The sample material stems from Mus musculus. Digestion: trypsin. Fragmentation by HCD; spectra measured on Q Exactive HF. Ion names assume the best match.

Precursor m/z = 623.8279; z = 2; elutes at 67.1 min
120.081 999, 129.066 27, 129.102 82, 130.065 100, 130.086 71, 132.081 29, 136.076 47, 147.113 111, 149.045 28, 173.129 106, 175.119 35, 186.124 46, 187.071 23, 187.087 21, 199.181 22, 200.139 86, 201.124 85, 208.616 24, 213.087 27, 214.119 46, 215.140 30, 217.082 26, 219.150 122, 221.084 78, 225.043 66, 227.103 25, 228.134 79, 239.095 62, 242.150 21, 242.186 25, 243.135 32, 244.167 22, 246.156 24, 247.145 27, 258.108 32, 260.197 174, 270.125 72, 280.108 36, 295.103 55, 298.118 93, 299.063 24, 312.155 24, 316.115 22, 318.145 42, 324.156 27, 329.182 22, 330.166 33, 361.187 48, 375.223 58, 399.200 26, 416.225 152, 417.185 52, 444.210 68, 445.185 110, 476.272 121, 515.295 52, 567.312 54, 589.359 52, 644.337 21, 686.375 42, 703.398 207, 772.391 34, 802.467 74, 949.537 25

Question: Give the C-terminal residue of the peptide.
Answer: That is lysine (K).

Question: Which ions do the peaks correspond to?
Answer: 120.081 Imm-F, 129.102 y1-H2O, 130.086 y1-NH3, 147.113 y1, 186.124 internal VN-CO, 200.139 internal NI-CO, 214.119 internal VN, 215.140 internal IT, 217.082 internal TD, 219.150 internal FV-CO, 228.134 internal NI, 242.186 y2-H2O, 247.145 internal FV, 260.197 y2, 270.125 a2, 280.108 b2-H2O, 298.118 b2, 312.155 internal ITD-H2O, 329.182 internal NIT, 330.166 internal ITD, 361.187 internal FVN, 375.223 y3, 444.210 internal NITD, 445.185 b3, 476.272 y4, 589.359 y5, 686.375 y6-NH3, 703.398 y6, 802.467 y7, 949.537 y8

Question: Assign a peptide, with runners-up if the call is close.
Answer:
1. [Gln->pyro-Glu]-QWFVNITDIK (99%)